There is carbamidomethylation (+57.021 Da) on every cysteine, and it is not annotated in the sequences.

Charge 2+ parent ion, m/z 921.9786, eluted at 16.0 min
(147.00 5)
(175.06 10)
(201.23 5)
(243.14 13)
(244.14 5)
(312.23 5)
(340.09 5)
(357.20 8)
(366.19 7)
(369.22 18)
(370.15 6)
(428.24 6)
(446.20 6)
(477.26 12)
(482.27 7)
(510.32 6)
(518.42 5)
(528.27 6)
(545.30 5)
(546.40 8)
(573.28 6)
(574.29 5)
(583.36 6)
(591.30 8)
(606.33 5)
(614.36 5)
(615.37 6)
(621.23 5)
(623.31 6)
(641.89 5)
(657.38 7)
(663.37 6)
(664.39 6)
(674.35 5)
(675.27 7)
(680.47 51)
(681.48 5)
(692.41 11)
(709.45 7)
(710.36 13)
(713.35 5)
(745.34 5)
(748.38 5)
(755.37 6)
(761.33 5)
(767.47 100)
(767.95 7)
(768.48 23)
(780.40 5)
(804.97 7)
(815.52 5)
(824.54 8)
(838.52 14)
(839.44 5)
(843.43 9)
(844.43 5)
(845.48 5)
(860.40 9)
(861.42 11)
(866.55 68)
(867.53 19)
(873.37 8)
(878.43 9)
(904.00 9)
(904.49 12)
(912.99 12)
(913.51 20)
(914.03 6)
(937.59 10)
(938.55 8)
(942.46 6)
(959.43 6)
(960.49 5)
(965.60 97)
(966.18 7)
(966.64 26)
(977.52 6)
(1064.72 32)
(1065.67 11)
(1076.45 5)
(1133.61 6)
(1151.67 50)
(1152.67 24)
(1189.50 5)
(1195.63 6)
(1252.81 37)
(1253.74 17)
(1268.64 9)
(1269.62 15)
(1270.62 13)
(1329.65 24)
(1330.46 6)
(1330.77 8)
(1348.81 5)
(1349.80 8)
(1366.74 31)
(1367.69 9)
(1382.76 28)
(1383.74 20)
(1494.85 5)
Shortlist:
1) FSNQNTSVVVSPTIGHR, confident
Calculated mass: 1841.9384 Da | Matched intensity: 60% | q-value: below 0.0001 | From protein: Phosphoglycerate mutase (Nmar_0537, A9A220) | Residues: 140-156 | Species: Nitrosopumilus maritimus | Order taken from the database: F1-S2
Labelled peaks:
175.06,y1 +R
312.23,y2 +H
369.22,y3 +G
482.27,y4 +I
583.36,y5 +T
680.47,y6 +P
767.47,y7 +S
866.55,y8 +V
965.60,y9 +V
1064.72,y10 +V
1151.67,y11 +S
1252.81,y12 +T
1366.74,y13 +N
1494.85,y14 +Q
804.97,y15^2 +N
477.26,b4
591.30,b5 +N
692.41,b6 +T
878.43,b8 +SV
977.52,b9 +V
1076.45,b10 +V
663.37,y6-17
1133.61,y11-18
1348.81,y13-18
1349.80,y13-17
573.28,b5-18
674.35,b6-18
675.27,b6-17
761.33,b7-18
860.40,b8-18
861.42,b8-17
959.43,b9-18
664.39,a6
912.99,prec-18^2
370.15,y3 iso1
681.48,y6 iso1
867.53,y8 iso1
1065.67,y10 iso1
1152.67,y11 iso1
1253.74,y12 iso1
1367.69,y13 iso1

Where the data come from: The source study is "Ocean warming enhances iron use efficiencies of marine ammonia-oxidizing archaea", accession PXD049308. Species: Nitrosopumilus maritimus SCM1. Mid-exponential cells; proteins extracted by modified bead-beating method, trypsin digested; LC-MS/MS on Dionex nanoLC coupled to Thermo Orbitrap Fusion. Protein cleavage by trypsin. Instrument | Orbitrap Fusion. Fragment tolerance: 0.5 m/z.